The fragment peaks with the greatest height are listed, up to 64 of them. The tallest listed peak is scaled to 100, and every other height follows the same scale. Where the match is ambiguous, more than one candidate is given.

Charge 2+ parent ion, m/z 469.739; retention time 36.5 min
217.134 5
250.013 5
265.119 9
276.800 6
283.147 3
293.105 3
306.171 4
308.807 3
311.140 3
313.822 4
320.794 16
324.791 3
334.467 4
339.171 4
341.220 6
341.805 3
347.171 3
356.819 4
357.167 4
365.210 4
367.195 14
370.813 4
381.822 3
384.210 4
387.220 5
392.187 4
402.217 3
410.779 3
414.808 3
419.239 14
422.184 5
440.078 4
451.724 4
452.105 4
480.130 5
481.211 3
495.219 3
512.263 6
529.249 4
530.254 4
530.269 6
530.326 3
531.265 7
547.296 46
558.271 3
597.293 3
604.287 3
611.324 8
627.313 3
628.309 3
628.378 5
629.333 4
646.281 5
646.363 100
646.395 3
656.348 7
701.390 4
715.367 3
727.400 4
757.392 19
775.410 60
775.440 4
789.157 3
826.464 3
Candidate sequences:
1. YEVQLMR, probability 99%
Chemical formula: C41H67N11O12S
Calculated monoisotopic mass: 937.4691 Da
Share of listed intensity explained: 51%
Cleavages seen: 4 of 6
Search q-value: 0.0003
Organism: Bos taurus
Order not fixed by the main ion series: L5-R7
Labelled peaks:
217.134 5 n/a
250.013 5 n/a
265.119 9 a2
276.800 6 n/a
283.147 3 n/a
293.105 3 n/a
306.171 4 n/a
308.807 3 n/a
311.140 3 n/a
313.822 4 n/a
320.794 16 n/a
324.791 3 n/a
334.467 4 n/a
339.171 4 n/a
341.220 6 n/a
341.805 3 n/a
347.171 3 n/a
356.819 4 n/a
357.167 4 n/a
365.210 4 n/a
367.195 14 n/a
370.813 4 n/a
381.822 3 n/a
384.210 4 n/a
387.220 5 n/a
392.187 4 n/a
402.217 3 n/a
410.779 3 n/a
414.808 3 n/a
419.239 14 y3
422.184 5 n/a
440.078 4 n/a
451.724 4 n/a
452.105 4 n/a
480.130 5 n/a
481.211 3 n/a
495.219 3 n/a
512.263 6 n/a
529.249 4 n/a
530.254 4 n/a
530.269 6 y4-NH3
530.326 3 n/a
531.265 7 n/a
547.296 46 y4
558.271 3 n/a
597.293 3 n/a
604.287 3 n/a
611.324 8 n/a
627.313 3 n/a
628.309 3 n/a
628.378 5 n/a
629.333 4 y5-NH3
646.281 5 n/a
646.363 100 y5
646.395 3 n/a
656.348 7 n/a
701.390 4 n/a
715.367 3 n/a
727.400 4 n/a
757.392 19 y6-H2O
775.410 60 y6
775.440 4 n/a
789.157 3 n/a
826.464 3 n/a

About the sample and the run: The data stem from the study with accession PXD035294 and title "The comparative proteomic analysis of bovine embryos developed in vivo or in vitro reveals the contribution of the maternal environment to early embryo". In terms of species, the sample is from Bos taurus. Protease: trypsin. The instrument in this experiment was timsTOF.